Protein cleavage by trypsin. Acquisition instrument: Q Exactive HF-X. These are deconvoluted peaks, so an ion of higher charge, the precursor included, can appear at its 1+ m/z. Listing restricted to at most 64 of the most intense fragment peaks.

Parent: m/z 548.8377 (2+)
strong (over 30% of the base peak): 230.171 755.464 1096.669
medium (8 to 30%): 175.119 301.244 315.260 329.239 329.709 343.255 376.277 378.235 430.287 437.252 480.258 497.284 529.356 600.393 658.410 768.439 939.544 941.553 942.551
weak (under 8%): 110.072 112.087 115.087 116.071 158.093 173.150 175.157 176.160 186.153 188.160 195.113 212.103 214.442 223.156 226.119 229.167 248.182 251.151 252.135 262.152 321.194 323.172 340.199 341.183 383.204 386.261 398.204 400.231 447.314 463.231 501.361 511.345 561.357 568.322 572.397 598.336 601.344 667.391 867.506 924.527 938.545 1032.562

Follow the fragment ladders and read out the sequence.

Taking the precursor at m/z 548.8377 with its charge of 2+, we get a neutral mass of 1095.661 Da.

y series, C-terminal residue first, counted from water plus a proton (19.018):
y1 175.119: +156.101 = R
y? 400.231: +225.112 = a gap that could be P + Q
y? 497.284: +97.053 = P
y? 568.322: +71.038 = A
y? 667.391: +99.069 = V
y? 768.439: +101.048 = T
Interval from the last y ion to the full peptide (MH+): 328.23 = V with the terminal +229.16

b ladder as read from the N-terminus, with a proton (1.007) as the base:
b1 329.239: +328.232 = V with the terminal +229.16
b2 430.287: +101.048 = T
b3 529.356: +99.069 = V
b4 600.393: +71.037 = A

Combined: [TMT6plex]-VTVAP(225.112 Da)R. These steps give only the mass of each gap.

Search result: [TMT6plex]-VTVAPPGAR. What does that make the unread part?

Gap 225.112 -> PGA (225.111)
Calculated mass 1095.660 Da; observed 1095.661 Da.

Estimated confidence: 0.99
Matched peaks: {"immonium R-NH3": 112.09, "y_1-NH3": 158.09, "y_1": 175.12, "int PGA": 226.12, "cleaved tag": 230.17, "int PPG": 252.14, "a_1": 301.24, "int APPG": 323.17, "b_1": 329.24, "y_4-NH3": 383.20, "y_4": 400.23, "b_2": 430.29, "y_5-NH3": 480.26, "y_5": 497.28, "a_3": 501.36, "b_3-H2O": 511.35, "b_3": 529.36, "y_6": 568.32, "a_4": 572.40, "b_4": 600.39, "y_7": 667.39, "y_8": 768.44, "prec": 1096.67}